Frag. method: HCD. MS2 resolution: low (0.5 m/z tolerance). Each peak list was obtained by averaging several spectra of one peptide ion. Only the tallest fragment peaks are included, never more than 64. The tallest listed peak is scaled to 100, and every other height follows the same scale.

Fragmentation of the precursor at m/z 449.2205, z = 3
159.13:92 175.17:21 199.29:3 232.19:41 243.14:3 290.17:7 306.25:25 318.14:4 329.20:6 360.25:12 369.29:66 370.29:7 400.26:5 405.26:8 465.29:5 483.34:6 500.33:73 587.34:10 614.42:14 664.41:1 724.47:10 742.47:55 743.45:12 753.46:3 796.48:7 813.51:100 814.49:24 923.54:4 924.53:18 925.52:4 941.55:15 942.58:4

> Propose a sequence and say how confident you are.
- WFAQAELMHGR | 99%

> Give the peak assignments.
Imm-W at 159.13, y(1) at 175.17, y(2) at 232.19, a(2) at 306.25, y(3) at 369.29, y(3) 13C at 370.29, b(3) at 405.26, y(4)-NH3 at 483.34, y(4) at 500.33, b(5)-NH3 at 587.34, y(6)-H2O at 724.47, y(6) at 742.47, y(6) 13C at 743.45, y(7)-NH3 at 796.48, y(7) at 813.51, y(7) 13C at 814.49, y(8)-H2O at 923.54, y(8)-NH3 at 924.53, y(8)-NH3 13C at 925.52, y(8) at 941.55, y(8) 13C at 942.58

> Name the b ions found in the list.
b3.

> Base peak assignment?
m/z 813.51 is labelled y(7), which refers to the last 7 residues (AELMHGR), charge 1+.

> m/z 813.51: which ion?
The ion observed at m/z 813.51 is y(7). It represents the last 7 residues (AELMHGR), charge 1+.

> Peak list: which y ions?
y1, y2, y3, y4, y6, y7 and y8.